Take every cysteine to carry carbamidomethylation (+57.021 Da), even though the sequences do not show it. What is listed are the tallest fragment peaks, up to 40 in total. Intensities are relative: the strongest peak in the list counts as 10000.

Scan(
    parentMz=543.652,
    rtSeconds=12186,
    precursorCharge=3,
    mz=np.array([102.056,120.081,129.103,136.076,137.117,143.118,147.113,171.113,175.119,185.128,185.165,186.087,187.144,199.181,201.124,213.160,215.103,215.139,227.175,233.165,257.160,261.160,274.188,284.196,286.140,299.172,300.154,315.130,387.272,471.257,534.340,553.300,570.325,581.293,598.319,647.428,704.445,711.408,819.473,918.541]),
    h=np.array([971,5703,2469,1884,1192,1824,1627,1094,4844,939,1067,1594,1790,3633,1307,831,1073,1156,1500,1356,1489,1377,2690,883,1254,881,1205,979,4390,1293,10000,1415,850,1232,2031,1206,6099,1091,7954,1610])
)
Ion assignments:
- 120.081: immonium F
- 143.118: internal IG-CO
- 171.113: internal IG
- 175.119: y1
- 185.165: internal LV-CO
- 186.087: internal QG
- 199.181: a2
- 213.160: internal LV
- 215.103: internal VD
- 227.175: b2
- 233.165: internal LF-CO
- 257.160: y2-NH3
- 261.160: internal LF
- 274.188: y2
- 284.196: b3
- 286.140: internal DGL
- 299.172: internal QGL
- 300.154: internal IGQ(+0.98)
- 315.130: internal GQ(+0.98)Q
- 387.272: y3
- 534.340: y4
- 570.325: a6
- 581.293: b6-NH3
- 598.319: b6
- 647.428: y5
- 704.445: y6
- 711.408: b7
- 819.473: y7
- 918.541: y8
Leading candidate: LIGQ(+0.98)QGLVDGLFLVR
Estimated probability: 70%
Other possibilities: LIGQQ(+0.98)GLVDGLFLVR (30%)
Species: Homo sapiens

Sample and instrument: Species of origin: Homo sapiens. Sample details: material: breast tumour tissue (FFPE) spiked with super-SILAC mix. Enzymatic digestion was performed using trypsin. Fragmentation technique: HCD.